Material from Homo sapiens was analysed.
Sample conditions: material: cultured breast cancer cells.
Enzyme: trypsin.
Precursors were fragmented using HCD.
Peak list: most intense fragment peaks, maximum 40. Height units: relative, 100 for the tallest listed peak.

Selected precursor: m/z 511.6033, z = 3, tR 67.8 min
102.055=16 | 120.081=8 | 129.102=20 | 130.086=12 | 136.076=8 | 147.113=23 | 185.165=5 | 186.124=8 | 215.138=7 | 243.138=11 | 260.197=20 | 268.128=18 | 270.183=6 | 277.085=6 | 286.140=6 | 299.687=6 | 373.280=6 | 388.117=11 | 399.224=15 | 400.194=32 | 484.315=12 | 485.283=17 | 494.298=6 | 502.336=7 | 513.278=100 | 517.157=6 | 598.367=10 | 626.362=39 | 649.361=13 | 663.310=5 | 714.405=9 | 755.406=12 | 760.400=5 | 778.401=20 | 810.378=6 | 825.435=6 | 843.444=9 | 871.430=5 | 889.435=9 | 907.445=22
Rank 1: NRELLEEM(+15.99)EILK
Conf.: 0.99
Next best: none close
Molecular formula: C65H113N17O23S; Precursor mass error: -2.3 ppm; Share of listed intensity explained: 73%; From protein: Serine/threonine-protein kinase MRCK beta (CDC42BPB, Q9Y5S2); Protein's organism: Homo sapiens; Order taken from the database: N1-E3, M8-E9
Peak annotations: 513.28 = b4, 626.36 = b5, 400.19 = b3, 147.11 = y1, 907.45 = y7, 260.20 = y2, 129.10 = y1-18, 778.40 = y6, 485.28 = a4, 102.06 = imm E, 649.36 = y5, 484.32 = y4-18, 755.41 = b6, 130.09 = y1-17, 598.37 = a5, 889.44 = y7-18, 714.41 = y6-64, 843.44 = y7-64, 373.28 = y3, 277.09 = int(EM(+15.99))